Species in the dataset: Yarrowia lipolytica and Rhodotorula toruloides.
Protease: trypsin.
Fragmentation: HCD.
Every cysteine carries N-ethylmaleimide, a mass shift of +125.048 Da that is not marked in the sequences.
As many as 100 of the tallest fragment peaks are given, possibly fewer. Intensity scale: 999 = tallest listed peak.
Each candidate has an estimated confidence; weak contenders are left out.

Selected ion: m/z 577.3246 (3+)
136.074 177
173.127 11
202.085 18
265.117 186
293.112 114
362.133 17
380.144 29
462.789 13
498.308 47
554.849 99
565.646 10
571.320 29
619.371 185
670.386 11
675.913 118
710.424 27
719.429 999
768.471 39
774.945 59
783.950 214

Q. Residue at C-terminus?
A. Residue: arginine (R).

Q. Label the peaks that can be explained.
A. 768.471 y7, 462.789 y8^2, 498.308 y9^2, 554.849 y10^2, 619.371 y11^2, 675.913 y12^2, 719.429 y13^2, 783.950 y14^2, 293.112 b2, 380.144 b3, 710.424 y13-H2O^2, 774.945 y14-H2O^2, 362.133 b3-H2O, 265.117 a2, 571.320 precursor-H2O^3, 136.074 immonium Y

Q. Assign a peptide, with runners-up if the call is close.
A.
#1 YESLELARPVLVQGR - 0.99

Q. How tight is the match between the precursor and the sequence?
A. The calculated m/z comes out at 577.3247, for an error of -0.2 ppm.

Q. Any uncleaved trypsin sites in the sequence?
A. No.

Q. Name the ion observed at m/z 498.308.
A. The peak at m/z 498.308 is assigned to y9^2, which represents the last 9 residues (ARPVLVQGR), charge 2+.

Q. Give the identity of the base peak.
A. The ion at m/z 719.429 is y13^2, corresponding to the last 13 residues (SLELARPVLVQGR), charge 2+.